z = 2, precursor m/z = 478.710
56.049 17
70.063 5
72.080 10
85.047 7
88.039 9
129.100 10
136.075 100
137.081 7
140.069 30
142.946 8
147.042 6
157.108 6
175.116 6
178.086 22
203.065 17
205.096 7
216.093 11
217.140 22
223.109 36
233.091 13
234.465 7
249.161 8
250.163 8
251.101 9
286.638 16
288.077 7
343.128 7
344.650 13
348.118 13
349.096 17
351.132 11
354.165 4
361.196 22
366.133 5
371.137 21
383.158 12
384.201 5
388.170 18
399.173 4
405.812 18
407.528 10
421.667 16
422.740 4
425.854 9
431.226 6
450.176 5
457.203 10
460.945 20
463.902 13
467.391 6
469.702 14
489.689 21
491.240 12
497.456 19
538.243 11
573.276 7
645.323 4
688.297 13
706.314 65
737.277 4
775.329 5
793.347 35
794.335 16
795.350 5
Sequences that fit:
  YSDTEWR (98%)
PTMs: none
Elemental formula: C42H57N11O15
Intensity explained: 45%
Bonds covered: 5 of 6
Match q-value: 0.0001
Protein match: Ferredoxin:NAD+ oxidoreductase (hcaD, I3R731)
Residues: 349-355
Measured neutral mass: 955.405 Da
Stretches of unproven order: T4-E5
Matched peaks:
56.049 17 none
70.063 5 none
72.080 10 none
85.047 7 none
88.039 9 imm D
129.100 10 none
136.075 100 imm Y
137.081 7 none
140.069 30 none
142.946 8 none
147.042 6 none
157.108 6 y1-H2O
175.116 6 y1
178.086 22 none
203.065 17 int SD
205.096 7 none
216.093 11 none
217.140 22 none
223.109 36 a2
233.091 13 b2-H2O
234.465 7 none
249.161 8 none
250.163 8 none
251.101 9 b2
286.638 16 none
288.077 7 none
343.128 7 none
344.650 13 y5-H2O^2+
348.118 13 b3-H2O
349.096 17 none
351.132 11 none
354.165 4 none
361.196 22 y2
366.133 5 b3
371.137 21 none
383.158 12 none
384.201 5 none
388.170 18 y6-H2O^2+
399.173 4 none
405.812 18 none
407.528 10 none
421.667 16 none
422.740 4 none
425.854 9 none
431.226 6 none
450.176 5 none
457.203 10 none
460.945 20 none
463.902 13 none
467.391 6 none
469.702 14 precursor-H2O^2+
489.689 21 none
491.240 12 none
497.456 19 none
538.243 11 none
573.276 7 y4-H2O
645.323 4 none
688.297 13 y5-H2O
706.314 65 y5
737.277 4 none
775.329 5 y6-H2O
793.347 35 y6
794.335 16 none
795.350 5 none

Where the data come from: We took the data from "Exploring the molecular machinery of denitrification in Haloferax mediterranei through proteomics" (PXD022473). Source species: Haloferax mediterranei ATCC 33500. Sample conditions: strain: R-4 (ATCC 33500); material: membrane fraction (detergent micelles); genotype: wild type; treatment: anaerobic with 50 mM nitrate (denitrifying); time: 6 days anaerobic incubation; medium: 20% salt water with 0.5% yeast extract; extract: Triton X-100 solubilised membrane proteins; method: reversed-phase peptide LC, positive ESI QTOF, Auto MS/MS. Digestion: trypsin. Note that fragmentation was by CID.